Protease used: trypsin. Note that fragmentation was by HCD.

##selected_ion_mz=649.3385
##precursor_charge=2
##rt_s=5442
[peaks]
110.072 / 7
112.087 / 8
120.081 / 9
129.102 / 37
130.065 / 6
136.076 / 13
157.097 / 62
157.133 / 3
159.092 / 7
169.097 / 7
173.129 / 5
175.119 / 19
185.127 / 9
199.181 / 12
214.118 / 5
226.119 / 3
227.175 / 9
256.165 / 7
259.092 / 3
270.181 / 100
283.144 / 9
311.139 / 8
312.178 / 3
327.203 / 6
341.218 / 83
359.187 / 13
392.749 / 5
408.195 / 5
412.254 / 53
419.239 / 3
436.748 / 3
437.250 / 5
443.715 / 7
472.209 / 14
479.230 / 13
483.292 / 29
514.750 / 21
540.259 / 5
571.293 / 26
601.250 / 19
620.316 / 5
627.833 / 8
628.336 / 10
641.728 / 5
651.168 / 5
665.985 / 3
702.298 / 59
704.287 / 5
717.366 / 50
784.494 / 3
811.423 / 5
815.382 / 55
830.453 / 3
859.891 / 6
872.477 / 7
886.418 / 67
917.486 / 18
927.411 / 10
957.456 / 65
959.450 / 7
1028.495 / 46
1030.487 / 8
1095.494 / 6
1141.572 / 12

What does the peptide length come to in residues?
Residue count: 11.

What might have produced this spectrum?
1. (carb)-ILAAALTEC(cam)HR (99%)

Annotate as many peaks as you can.
110.07 [H immonium] | 112.09 [R-NH3 immonium] | 129.10 [a1] | 157.10 [b1] | 157.13 [int LA-CO] | 175.12 [y1] | 185.13 [int LA] | 214.12 [int AAA] | 256.17 [int LAA] | 270.18 [b2] | 312.18 [y2] | 327.20 [int LAAA] | 341.22 [b3] | 408.20 [y6++] | 412.25 [b4] | 443.72 [y7++] | 472.21 [y3] | 479.23 [y8++] | 483.29 [b5] | 514.75 [y9++] | 571.29 [y10++] | 601.25 [y4] | 702.30 [y5] | 815.38 [y6] | 886.42 [y7] | 957.46 [y8] | 1028.50 [y9] | 1141.57 [y10]